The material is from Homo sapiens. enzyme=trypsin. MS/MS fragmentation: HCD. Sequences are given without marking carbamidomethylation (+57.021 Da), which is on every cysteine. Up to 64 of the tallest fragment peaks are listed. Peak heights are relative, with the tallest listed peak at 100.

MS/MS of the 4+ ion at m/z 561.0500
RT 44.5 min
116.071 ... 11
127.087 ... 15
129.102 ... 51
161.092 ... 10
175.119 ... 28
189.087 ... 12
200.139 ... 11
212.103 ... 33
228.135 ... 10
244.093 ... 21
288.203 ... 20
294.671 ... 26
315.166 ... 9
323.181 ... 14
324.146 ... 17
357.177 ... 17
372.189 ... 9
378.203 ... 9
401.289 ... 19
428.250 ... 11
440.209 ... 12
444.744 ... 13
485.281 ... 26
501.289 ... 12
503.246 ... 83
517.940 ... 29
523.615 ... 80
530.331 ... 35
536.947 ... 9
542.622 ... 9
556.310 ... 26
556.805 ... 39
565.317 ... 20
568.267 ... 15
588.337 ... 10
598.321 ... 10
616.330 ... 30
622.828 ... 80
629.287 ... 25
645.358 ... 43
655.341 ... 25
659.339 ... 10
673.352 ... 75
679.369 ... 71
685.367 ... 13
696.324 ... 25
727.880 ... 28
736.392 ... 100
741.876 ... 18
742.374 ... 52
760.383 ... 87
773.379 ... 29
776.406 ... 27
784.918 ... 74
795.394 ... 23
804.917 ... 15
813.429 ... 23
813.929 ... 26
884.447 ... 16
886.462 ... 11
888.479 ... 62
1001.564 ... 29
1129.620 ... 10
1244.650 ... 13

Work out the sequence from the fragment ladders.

Given a precursor m/z of 561.0500 and a charge of 4+, the neutral mass equals 2240.171 Da.

Stepping through the y ions from the C-terminus, beginning from water plus a proton (19.018):
y1 175.119: +156.101 = R
y2 288.203: +113.084 = L/I
y3 401.289: +113.086 = L/I
y4 530.331: +129.042 = E
y5 645.358: +115.027 = D
y6 760.383: +115.025 = D
y7 888.479: +128.096 = K
y8 1001.564: +113.085 = L/I
y9 1129.620: +128.056 = Q
y10 1244.650: +115.030 = D
Taking the last y ion from MH+ leaves 996.53 = an unread stretch

b ladder (N-terminus first), start = proton (1.007):
b2 189.087: +188.080 = possibly G + M, or S + T
b 503.246: +314.159 = possibly K + W
b 616.330: +113.084 = L/I
b 673.352: +57.022 = G
b 884.447: +211.095 = possibly N + P

Between the cleavages of b 884.447 and y 1244.650, by the precursor mass: 113.09 = L/I

Sequence with mass gaps: {188.080}{314.159}LG{211.095}LDQLKDDELLR. L is written for L/I.

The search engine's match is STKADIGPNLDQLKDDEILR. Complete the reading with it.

188.080 Da is ST, whose residues add up to 188.080.
314.159 Da is KAD, whose residues add up to 314.159.
211.095 Da is PN, whose residues add up to 211.096.
Total: 2240.165 Da calculated, 2240.171 Da from the precursor.

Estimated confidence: 99%
Ions assigned: y1 175.119, y2 288.203, y3 401.289, y4 530.331, y5 645.358, y5²⁺ 323.181, y6 760.383, y7 888.479, y7²⁺ 444.744, y8 1001.564, y8²⁺ 501.289, y9 1129.620, y9²⁺ 565.317, y10 1244.650, y10²⁺ 622.828, y11²⁺ 679.369, y12²⁺ 736.392, y13²⁺ 784.918, y13³⁺ 523.615, y14²⁺ 813.429, y14³⁺ 542.622, b2 189.087, b5 503.246, b6 616.330, b7 673.352, b9 884.447, y6-H2O 742.374, y9-H2O²⁺ 556.310, y9-NH3²⁺ 556.805, y12-NH3²⁺ 727.880, y13-NH3²⁺ 776.406, y14-NH3²⁺ 804.917, b6-H2O 598.321, b7-H2O 655.341, a2 161.092, a6 588.337, KA internal 200.139, PN internal 212.103, NL internal 228.135, DQ internal 244.093, KAD internal 315.166, LDQ internal 357.177, KADI internal 428.250, y14²⁺ iso1 813.929